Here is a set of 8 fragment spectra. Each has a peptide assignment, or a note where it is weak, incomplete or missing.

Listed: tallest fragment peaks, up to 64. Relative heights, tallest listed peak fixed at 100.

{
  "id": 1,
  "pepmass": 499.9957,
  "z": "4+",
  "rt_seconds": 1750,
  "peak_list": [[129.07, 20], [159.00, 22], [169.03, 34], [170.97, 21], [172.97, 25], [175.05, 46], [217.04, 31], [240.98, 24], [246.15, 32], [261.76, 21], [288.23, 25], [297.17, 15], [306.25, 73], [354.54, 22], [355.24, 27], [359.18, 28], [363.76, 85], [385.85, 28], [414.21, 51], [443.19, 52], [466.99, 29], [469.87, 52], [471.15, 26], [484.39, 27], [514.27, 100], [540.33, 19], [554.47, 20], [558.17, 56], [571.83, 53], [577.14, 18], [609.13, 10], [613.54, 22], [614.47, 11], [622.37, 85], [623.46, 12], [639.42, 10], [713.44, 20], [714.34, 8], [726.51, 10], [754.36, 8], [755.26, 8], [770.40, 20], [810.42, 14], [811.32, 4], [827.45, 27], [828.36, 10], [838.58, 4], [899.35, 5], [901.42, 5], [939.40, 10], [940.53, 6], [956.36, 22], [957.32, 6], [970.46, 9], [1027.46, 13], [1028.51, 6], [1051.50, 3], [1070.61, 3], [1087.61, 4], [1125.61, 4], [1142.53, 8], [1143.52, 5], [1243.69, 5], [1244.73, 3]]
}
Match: DGTRKPVTDAENC[Carbamidomethyl]H[Carbamidomethyl]LAR
Confidence: favoured, 75%
What each peak is:
b2 172.97
y1 175.05
y2 246.15
y3 359.18
y6^2 414.21
y8^2 514.27
b5 558.17
y9^2 571.83
y15^3 609.13
y10^2 622.37
b7 754.36
y6 or a8 827.45
y7-NH3 939.40
y7-NH3 13C 940.53
y7 956.36
y7 13C 957.32
b9 970.46
y8 1027.46
y8 13C 1028.51
y9 1142.53
y9 13C 1143.52

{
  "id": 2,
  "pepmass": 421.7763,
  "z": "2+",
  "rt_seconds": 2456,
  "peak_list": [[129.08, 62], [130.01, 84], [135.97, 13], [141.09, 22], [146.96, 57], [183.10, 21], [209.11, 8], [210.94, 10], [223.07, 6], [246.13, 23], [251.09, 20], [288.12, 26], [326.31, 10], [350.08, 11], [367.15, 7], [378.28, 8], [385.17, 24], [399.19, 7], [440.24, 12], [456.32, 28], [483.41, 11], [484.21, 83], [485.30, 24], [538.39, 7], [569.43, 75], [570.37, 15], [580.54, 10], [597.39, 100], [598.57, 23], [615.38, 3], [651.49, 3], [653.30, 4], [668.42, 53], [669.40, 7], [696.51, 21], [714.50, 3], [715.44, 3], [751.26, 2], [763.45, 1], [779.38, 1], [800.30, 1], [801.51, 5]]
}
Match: [Delta:H(2)C(2)]-RTTVLVK
Confidence: probable, 85%
What each peak is:
y1-H2O 129.08
y1-NH3 130.01
y1 146.96
b1 183.10
y2 246.13
b3-H2O 367.15
b3 385.17
y4-H2O 440.24
b4 484.21
b4 13C 485.30
b5 597.39
b5 13C 598.57
b6 696.51

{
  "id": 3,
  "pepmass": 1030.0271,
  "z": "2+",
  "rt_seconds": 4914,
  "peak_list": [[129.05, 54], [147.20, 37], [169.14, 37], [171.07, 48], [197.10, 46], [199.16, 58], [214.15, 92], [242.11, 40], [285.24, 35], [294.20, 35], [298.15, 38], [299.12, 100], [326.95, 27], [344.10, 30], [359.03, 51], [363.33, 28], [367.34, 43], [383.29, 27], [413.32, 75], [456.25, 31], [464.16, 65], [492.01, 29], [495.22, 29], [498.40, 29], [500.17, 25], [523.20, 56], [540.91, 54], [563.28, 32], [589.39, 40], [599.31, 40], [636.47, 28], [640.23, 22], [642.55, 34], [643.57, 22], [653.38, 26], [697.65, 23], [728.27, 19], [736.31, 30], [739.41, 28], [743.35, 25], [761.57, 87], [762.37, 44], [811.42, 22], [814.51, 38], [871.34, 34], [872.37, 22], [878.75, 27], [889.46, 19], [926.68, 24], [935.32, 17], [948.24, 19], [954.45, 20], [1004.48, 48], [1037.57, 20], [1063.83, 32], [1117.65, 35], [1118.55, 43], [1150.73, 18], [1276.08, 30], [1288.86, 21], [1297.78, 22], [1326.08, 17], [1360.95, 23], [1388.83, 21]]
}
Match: QLGLEETGLLDQPTVDAMK with an M+1 precursor
Confidence: secure, 99%
What each peak is:
y1-H2O 129.05
y1 147.20
a2 214.15
b2 242.11
b3 299.12
y4 464.16
b5-H2O 523.20
y5 563.28
b6-NH3 653.38
a7 or y7-H2O 743.35
b8-NH3 811.42
y8 889.46
y9 1004.48
b10-NH3 1037.57
y10 1117.65
b12 1297.78
y13 1388.83

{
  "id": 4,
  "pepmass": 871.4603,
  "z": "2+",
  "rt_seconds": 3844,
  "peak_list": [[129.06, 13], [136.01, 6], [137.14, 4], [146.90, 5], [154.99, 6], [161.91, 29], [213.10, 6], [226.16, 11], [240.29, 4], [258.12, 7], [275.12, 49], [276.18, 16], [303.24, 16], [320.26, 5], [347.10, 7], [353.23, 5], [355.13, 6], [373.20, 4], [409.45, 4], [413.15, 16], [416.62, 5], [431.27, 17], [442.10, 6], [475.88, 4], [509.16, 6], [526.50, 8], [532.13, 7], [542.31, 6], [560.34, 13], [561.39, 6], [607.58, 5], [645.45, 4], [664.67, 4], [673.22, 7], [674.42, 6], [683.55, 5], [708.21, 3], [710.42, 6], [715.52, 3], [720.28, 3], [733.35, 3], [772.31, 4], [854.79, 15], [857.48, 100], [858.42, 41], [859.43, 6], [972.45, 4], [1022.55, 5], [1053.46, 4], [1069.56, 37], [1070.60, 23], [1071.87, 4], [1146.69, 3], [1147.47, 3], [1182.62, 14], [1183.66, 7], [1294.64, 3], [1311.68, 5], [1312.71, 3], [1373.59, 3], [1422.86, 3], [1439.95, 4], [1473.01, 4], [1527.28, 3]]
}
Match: [Delta:H(2)C(2)]-LYKELPDPQESIQR
Confidence: favoured, 75%
What each peak is:
imm Y 136.01
a2 275.12
y2 or b2 303.24
b3-H2O 413.15
b3 431.27
b4-H2O 542.31
b4 560.34
b4 13C 561.39
a5 645.45
y7 857.48
y7 13C 858.42
y8 972.45
y9 1069.56
y9 13C 1070.60
y10 1182.62
y10 13C 1183.66
y11-NH3 1294.64
y11 1311.68
y11 13C 1312.71

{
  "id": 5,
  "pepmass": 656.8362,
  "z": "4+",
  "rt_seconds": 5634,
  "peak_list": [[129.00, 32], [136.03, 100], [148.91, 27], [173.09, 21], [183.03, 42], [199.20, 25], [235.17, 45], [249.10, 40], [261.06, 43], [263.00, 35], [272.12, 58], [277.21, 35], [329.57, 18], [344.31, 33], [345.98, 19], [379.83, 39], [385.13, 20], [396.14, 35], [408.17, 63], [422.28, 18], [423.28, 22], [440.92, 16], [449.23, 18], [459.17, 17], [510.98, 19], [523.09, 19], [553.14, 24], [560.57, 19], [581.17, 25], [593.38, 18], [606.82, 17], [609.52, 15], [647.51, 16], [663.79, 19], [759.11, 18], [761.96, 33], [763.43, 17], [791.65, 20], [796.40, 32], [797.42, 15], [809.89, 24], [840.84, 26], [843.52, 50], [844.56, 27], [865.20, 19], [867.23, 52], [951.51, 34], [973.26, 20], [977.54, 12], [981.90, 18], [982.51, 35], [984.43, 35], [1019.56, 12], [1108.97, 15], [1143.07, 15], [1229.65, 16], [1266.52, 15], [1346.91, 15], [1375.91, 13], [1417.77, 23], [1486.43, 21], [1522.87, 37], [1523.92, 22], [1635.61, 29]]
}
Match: GDVYLLDDPLSAVDAHVGQHIFNK with an M+1 precursor
Confidence: probable, 90%
What each peak is:
y1-H2O 129.00
imm Y 136.03
b2 173.09
y2 261.06
b3 272.12
y5^2 329.57
y3 408.17
y7^2 422.28
y14^2 761.96
y7 843.52
y7 13C 844.56
y16^2 867.23
y18^2 981.90
b21^2 1108.97
y14 1522.87
y14 13C 1523.92
y15 1635.61

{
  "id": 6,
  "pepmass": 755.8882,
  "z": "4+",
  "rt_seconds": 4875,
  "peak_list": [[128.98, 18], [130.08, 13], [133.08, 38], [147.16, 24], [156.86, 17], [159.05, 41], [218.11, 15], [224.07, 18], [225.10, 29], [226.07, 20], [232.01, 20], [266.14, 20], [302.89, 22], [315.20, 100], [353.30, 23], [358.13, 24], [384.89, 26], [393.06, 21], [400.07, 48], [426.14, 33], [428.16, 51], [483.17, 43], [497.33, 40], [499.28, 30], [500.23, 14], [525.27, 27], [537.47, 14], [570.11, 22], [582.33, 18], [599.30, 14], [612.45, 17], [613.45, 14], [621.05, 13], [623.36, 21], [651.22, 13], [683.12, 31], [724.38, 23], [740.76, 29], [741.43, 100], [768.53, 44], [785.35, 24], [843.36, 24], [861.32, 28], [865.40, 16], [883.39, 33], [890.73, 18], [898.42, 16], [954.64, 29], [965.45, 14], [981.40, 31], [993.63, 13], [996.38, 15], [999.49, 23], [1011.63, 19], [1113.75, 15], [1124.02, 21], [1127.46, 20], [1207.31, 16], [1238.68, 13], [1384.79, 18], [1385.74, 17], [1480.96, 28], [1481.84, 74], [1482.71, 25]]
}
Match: none found

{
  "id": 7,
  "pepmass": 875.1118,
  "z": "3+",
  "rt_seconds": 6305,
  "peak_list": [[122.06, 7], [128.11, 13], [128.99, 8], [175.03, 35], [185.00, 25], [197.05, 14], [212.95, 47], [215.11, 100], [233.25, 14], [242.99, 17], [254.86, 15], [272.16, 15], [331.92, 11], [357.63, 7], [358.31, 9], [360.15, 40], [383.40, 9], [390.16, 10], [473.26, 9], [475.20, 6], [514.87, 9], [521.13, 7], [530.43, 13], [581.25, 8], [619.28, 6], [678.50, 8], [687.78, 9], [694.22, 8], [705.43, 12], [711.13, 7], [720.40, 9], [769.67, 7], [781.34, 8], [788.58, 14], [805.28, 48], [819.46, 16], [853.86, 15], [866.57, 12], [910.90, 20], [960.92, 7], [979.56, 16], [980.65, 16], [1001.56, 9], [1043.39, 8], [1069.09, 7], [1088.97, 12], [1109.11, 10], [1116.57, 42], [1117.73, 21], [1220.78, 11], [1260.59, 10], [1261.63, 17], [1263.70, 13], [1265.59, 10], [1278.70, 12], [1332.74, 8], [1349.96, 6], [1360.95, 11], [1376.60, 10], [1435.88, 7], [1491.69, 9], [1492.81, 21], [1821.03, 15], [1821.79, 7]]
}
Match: [Acetyl]-SLFTDVVAEKDLFHC[Carbamidomethyl]VSFTLPR
Confidence: probable, 85%
What each peak is:
b2^2 122.06
y1 175.03
a2 215.11
b2 242.99
y2 272.16
b3 390.16
b4-H2O 473.26
b6 705.43
y6 720.40
y7 819.46
y15^2 910.90
y8 979.56
y9 1116.57
y10 1263.70
y11 1376.60
y12 1491.69

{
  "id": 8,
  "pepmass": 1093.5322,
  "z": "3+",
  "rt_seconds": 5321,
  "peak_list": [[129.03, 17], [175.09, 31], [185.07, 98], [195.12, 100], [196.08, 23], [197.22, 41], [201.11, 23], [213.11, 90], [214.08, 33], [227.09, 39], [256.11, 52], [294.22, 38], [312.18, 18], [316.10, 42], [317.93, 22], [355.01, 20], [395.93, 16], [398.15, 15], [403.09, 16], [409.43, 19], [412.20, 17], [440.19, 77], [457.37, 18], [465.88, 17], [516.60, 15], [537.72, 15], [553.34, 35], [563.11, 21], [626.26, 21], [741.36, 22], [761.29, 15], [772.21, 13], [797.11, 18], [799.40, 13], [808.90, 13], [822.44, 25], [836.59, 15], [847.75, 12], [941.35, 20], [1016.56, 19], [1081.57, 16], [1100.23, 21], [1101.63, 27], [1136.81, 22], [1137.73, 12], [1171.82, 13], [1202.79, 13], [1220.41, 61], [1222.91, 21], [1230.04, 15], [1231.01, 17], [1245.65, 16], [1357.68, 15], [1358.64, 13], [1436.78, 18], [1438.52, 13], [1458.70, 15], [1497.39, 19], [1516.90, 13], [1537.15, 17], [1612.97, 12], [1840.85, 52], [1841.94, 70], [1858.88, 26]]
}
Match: [Delta:H(2)C(2)]-VSVQLEASPAFLAVPEKEQETYC[Carbamidomethyl]IC[Carbamidomethyl]GNGR
Confidence: uncertain, 40%
What each peak is:
y1 175.09
a2 185.07
b2-H2O 195.12
b2 213.11
b3-H2O 294.22
b3 312.18
y4 403.09
a4 412.20
b4 440.19
b5 553.34
y5 563.11
b8-H2O 822.44
b19-H2O^2 1016.56
y20^2 1171.82
y21^2 1220.41
y11 1357.68
b25^2 1438.52
y15 1840.85
y15 13C 1841.94

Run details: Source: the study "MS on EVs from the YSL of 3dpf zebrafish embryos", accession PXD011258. The analysed material came from Danio rerio. For digestion, trypsin was used. Acquisition: HCD on LTQ Orbitrap. The fragment scans are low resolution (about ±0.5 m/z).